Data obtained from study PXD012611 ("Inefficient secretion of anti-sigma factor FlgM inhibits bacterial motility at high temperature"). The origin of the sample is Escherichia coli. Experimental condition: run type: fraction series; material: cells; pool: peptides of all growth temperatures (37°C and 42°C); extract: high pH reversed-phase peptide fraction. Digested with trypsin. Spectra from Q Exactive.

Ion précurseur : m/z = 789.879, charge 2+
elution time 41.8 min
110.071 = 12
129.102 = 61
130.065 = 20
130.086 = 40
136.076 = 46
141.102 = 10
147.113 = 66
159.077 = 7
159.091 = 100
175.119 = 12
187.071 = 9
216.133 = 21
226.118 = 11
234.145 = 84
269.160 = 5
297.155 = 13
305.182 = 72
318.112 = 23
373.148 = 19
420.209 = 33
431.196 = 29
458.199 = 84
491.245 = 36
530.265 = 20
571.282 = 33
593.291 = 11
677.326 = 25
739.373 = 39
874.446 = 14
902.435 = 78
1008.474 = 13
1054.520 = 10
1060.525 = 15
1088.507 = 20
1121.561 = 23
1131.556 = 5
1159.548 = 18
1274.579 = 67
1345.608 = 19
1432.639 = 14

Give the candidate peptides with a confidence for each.
* REGDLPAYWADASK [99%]

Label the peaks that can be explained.
147.113 y(1); 234.145 y(2); 305.182 y(3); 420.209 y(4); 491.245 y(5); 677.326 y(6); 1008.474 y(9); 1121.561 y(10); 458.199 b(4); 571.282 b(5); 739.373 b(7); 902.435 b(8); 1088.507 b(9); 1159.548 b(10); 1274.579 b(11); 1345.608 b(12); 1432.639 b(13); 129.102 y(1)-H2O; 130.086 y(1)-NH3; 216.133 y(2)-H2O; 874.446 a(8); 1060.525 a(9); 1131.556 a(10); 159.077 internal AS; 187.071 internal EG; 373.148 internal WAD; 136.076 Imm-Y; 159.091 Imm-W

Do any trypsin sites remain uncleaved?
1, namely after R1.

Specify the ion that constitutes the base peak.
You are looking at Imm-W at m/z 159.091, which corresponds to the immonium ion of tryptophan.

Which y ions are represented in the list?
y1, y2, y3, y4, y5, y6, y9 and y10.